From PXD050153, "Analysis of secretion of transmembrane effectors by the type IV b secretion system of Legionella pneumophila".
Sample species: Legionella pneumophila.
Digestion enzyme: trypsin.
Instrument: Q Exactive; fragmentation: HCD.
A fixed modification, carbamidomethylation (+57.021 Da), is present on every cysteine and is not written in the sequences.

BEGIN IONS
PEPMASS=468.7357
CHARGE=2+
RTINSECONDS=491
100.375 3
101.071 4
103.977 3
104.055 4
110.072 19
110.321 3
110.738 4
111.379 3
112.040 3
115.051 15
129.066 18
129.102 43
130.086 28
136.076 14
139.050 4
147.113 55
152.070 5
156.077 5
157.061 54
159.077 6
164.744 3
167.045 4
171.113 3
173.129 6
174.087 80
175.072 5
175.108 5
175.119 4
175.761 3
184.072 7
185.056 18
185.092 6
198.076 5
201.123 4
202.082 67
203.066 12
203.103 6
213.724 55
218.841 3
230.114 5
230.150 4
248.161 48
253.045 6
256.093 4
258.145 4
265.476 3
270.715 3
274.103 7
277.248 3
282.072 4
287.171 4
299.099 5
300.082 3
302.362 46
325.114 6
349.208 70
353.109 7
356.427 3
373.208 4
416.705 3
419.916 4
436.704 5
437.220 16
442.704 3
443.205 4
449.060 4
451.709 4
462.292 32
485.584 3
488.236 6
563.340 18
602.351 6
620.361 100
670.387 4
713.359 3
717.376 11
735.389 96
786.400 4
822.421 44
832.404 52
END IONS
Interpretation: NSDGTITTK
Confidence: 99%
Theoretical neutral mass: 935.4560 Da
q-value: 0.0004
Neutral mass: 935.457 Da
Identified fragments:
y1-H2O: 129.102
y1-NH3: 130.086
y1: 147.113
int GT: 159.077
a2: 174.087
int SD-CO: 175.072
int TT-CO: 175.108
b2-H2O: 184.072
b2-NH3: 185.056
int TT-H2O: 185.092
b2: 202.082
int SD: 203.066
int TT: 203.103
y2-H2O: 230.150
y2: 248.161
int DGT-H2O: 256.093
int DGT: 274.103
b3-H2O: 299.099
b3-NH3: 300.082
y3: 349.208
int GTIT: 373.208
y4: 462.292
y5: 563.340
y6-H2O: 602.351
y6: 620.361
y7-H2O: 717.376
y7: 735.389
y8: 822.421